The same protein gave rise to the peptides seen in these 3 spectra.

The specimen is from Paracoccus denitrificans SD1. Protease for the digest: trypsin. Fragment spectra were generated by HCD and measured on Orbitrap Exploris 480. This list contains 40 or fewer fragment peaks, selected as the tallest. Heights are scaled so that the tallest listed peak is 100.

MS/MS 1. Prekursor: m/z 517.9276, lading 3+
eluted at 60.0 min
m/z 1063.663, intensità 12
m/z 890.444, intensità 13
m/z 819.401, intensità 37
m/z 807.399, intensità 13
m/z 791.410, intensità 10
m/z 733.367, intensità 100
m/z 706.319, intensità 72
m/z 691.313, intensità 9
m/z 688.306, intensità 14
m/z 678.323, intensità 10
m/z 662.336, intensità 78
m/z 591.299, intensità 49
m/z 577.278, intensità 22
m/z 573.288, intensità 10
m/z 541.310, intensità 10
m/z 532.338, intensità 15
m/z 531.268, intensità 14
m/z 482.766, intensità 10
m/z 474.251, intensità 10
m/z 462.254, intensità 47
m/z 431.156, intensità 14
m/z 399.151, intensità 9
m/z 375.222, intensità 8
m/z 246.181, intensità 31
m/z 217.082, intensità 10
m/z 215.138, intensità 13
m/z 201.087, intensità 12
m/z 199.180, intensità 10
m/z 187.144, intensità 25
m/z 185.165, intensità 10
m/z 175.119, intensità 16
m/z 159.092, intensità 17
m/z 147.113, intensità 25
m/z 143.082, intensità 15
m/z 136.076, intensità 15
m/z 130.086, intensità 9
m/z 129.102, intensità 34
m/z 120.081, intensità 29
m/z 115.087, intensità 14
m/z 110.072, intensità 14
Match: KFWDEIAAESEVK (secure)
Marked peaks:
115.087: internal AA-CO
120.081: Imm-F
129.102: y1-H2O
130.086: y1-NH3
143.082: internal AA
147.113: y1
159.092: Imm-W
201.087: internal AE
217.082: internal ES
246.181: y2
375.222: y3
431.156: internal WDE
462.254: b3
573.288: y5-H2O
577.278: b4
591.299: y5
662.336: y6
678.323: a5
688.306: b5-H2O
706.319: b5
733.367: y7
791.410: a6
819.401: b6
890.444: b7

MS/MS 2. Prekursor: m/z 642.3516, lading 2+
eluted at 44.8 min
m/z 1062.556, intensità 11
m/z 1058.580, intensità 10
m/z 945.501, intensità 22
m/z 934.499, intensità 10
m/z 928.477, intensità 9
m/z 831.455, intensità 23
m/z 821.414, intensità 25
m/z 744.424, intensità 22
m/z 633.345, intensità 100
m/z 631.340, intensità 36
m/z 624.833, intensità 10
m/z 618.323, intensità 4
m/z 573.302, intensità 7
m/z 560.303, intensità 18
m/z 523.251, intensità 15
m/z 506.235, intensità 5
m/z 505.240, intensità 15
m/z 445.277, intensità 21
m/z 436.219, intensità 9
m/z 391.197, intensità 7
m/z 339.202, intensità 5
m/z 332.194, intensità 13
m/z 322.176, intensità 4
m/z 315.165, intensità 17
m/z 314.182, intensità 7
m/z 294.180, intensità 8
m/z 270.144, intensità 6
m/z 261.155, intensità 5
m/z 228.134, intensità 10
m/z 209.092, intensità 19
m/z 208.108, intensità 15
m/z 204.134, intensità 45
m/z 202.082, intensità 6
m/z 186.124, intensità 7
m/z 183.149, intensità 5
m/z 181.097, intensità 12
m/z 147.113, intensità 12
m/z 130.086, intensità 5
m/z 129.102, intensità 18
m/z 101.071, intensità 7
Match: QPINSLADLQGK (secure)
Marked peaks:
101.071: a1
129.102: y1-H2O
130.086: y1-NH3
147.113: y1
186.124: y2-H2O
202.082: internal NS
204.134: y2
208.108: b2-H2O
209.092: b2-NH3
228.134: internal IN
314.182: y3-H2O
315.165: y3-NH3
322.176: b3-NH3
332.194: y3
339.202: b3
436.219: b4-NH3
445.277: y4
523.251: b5-NH3
560.303: y5
631.340: y6
633.345: parent-H2O²⁺
744.424: y7
821.414: b8-H2O
831.455: y8
928.477: y9-NH3
934.499: b9-H2O
945.501: y9
1058.580: y10
1062.556: b10-H2O

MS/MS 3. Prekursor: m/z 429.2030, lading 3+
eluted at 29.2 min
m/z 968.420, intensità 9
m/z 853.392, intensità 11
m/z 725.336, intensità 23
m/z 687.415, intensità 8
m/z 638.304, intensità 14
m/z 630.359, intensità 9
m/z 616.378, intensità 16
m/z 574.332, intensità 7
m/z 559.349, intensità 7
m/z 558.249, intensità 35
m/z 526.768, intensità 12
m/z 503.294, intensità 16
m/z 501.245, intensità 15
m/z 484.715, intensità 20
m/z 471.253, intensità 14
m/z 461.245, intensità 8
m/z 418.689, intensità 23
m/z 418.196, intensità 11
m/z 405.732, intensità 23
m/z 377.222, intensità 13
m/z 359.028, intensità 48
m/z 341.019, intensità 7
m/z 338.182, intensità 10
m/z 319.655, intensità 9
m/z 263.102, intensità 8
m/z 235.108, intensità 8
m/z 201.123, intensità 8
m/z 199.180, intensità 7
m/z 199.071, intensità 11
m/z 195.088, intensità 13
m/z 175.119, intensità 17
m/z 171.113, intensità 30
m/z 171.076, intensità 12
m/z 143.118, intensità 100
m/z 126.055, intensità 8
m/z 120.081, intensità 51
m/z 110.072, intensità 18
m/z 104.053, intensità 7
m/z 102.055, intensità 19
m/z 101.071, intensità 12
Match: AVFDQSHYYR (secure)
Marked peaks:
101.071: Imm-Q
110.072: Imm-H
120.081: Imm-F
143.118: a2
171.113: b2
175.119: y1
235.108: internal FD-CO
263.102: internal FD
319.655: y4²⁺
338.182: y2
418.196: y6-H2O²⁺
418.689: y6-NH3²⁺
484.715: y7²⁺
501.245: y3
558.249: y8²⁺
638.304: y4
725.336: y5
853.392: y6
968.420: y7

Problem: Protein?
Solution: TRAP dicarboxylate transporter-DctP subunit (Pden_4546, A1BAR5).

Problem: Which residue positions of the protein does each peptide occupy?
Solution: QPINSLADLQGK (161-172), AVFDQSHYYR (264-273), KFWDEIAAESEVK (310-322).

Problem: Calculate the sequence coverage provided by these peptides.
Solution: The coverage comes to 35 of 346 residues, or 10%.